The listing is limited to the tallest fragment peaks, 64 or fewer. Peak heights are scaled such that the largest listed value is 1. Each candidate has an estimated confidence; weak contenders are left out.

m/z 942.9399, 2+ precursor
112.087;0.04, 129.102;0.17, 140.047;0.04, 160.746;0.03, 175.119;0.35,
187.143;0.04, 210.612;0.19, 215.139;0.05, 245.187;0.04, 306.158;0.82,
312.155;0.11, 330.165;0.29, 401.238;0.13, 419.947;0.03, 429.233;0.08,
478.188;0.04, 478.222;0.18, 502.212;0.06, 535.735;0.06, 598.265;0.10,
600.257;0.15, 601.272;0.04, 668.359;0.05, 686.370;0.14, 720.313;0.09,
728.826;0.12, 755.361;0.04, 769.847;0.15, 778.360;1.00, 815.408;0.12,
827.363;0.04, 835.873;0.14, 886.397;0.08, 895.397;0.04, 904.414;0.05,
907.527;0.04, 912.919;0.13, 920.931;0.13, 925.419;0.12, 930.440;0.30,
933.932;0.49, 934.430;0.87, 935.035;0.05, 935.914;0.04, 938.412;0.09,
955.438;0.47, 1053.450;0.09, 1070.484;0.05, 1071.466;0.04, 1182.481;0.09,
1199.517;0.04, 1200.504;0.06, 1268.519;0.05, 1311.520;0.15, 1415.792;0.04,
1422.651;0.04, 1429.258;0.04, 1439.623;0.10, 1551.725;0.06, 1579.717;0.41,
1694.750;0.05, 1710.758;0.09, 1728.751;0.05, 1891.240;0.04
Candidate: ITDVKEEDSNRYEMR 99%
PTMs: none; Elemental formula: C77H125N23O30S; Cleavages seen: 10 of 14; From protein: Uncharacterized protein LOC116286621 (LOC116286621, A0A6P8GZW3); Position in protein: 110-124; Measured neutral mass: 1883.865 Da
Labelled peaks: imm. R-NH3 = 112.087, y1 = 175.119, a2 = 187.143, b2 = 215.139, y2 = 306.158, b3-H2O = 312.155, b3 = 330.165, a4 = 401.238, b4 = 429.233, y7^2 = 478.222, int. KEED = 502.212, y8^2 = 535.735, y4 = 598.265, y9^2 = 600.257, b6-H2O = 668.359, b6 = 686.370, y11-NH3^2 = 720.313, y11^2 = 728.826, y12-NH3^2 = 769.847, y12^2 = 778.360, b7 = 815.408, y13-NH3^2 = 827.363, y13^2 = 835.873, y14^2 = 886.397, b8 = 930.440, parent-H2O^2 = 933.932, parent-NH3^2 = 934.430, y7-NH3 = 938.412, y7 = 955.438, y9-NH3 = 1182.481, y9 = 1199.517, y10-NH3 = 1311.520, y11-NH3 = 1439.623, a13 = 1551.725, b13 = 1579.717, b14 = 1710.758

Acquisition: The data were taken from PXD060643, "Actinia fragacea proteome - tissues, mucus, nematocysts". Source species: Actinia fragacea. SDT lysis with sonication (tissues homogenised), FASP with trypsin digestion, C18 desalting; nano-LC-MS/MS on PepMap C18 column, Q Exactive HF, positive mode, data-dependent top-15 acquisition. Sample conditions: material: nematocysts; extract: SDT buffer protein extract, trypsin digest. Peptides were generated by digestion with trypsin. Instrument of acquisition: Q Exactive HF.